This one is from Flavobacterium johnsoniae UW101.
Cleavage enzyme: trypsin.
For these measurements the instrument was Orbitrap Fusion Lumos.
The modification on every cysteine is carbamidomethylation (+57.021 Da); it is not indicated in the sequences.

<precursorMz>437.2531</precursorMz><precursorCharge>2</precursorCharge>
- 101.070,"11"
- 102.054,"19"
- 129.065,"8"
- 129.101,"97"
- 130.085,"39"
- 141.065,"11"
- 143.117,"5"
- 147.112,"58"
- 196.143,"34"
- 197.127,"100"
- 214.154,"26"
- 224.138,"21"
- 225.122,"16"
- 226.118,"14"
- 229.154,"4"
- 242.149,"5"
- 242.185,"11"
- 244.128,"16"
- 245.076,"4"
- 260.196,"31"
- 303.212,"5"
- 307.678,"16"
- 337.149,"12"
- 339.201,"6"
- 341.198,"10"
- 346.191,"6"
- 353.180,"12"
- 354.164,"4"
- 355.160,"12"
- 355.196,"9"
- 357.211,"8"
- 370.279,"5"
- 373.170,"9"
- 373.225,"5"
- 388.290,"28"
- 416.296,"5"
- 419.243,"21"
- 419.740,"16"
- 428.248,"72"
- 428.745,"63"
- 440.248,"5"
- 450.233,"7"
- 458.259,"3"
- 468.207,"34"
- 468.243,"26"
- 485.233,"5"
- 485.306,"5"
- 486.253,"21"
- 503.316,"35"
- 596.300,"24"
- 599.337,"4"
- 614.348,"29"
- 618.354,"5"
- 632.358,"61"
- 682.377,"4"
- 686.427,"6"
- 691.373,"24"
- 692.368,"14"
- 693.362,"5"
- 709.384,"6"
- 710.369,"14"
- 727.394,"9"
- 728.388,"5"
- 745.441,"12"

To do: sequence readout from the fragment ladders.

The precursor m/z of 437.2531 at charge 2+ translates to a neutral mass of 872.492 Da.

Reading the y ions from the C-terminus, with water plus a proton (19.018) as the start:
y1 147.112: +128.094 = K
y2 260.196: +113.084 = L/I
y3 388.290: +128.094 = K
y4 503.316: +115.026 = D
y5 632.358: +129.042 = E
y6 745.441: +113.083 = L/I
Taking the last y ion from MH+ leaves 128.06 = Q

b ions read from the N-terminal end; the starting point is a proton (1.007):
b2 242.149: +241.142 = a gap that fits L/I + Q (order open)
b? 727.394: +485.245 = an unresolved gap
From the end of the b ladder to the whole peptide (MH+, less water): 128.09 = K

QLEDKLK is the matched peptide, and its calculated mass is 872.497 Da. Note that the steps do not separate L from I.

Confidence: high, 99%
Peak labels: 101.070 -> a1+; 102.054 -> E immonium; 129.101 -> y1-H2O+; 130.085 -> y1-NH3+; 147.112 -> y1+; 214.154 -> a2+; 224.138 -> b2-H2O+; 225.122 -> b2-NH3+; 242.149 -> b2+; 242.185 -> y2-H2O+; 244.128 -> int. DK; 245.076 -> int. ED; 260.196 -> y2+; 307.678 -> y5-H2O++; 353.180 -> b3-H2O+; 354.164 -> b3-NH3+; 355.160 -> int. EDK-H2O; 355.196 -> b6-H2O++; 357.211 -> int. DKL; 370.279 -> y3-H2O+; 373.170 -> int. EDK; 373.225 -> y6++; 388.290 -> y3+; 428.248 -> p-H2O++; 428.745 -> p-NH3++; 468.207 -> b4-H2O+; 485.306 -> y4-H2O+; 486.253 -> int. LEDK; 503.316 -> y4+; 596.300 -> b5-H2O+; 614.348 -> y5-H2O+; 632.358 -> y5+; 709.384 -> b6-H2O+; 710.369 -> b6-NH3+; 727.394 -> b6+; 745.441 -> y6+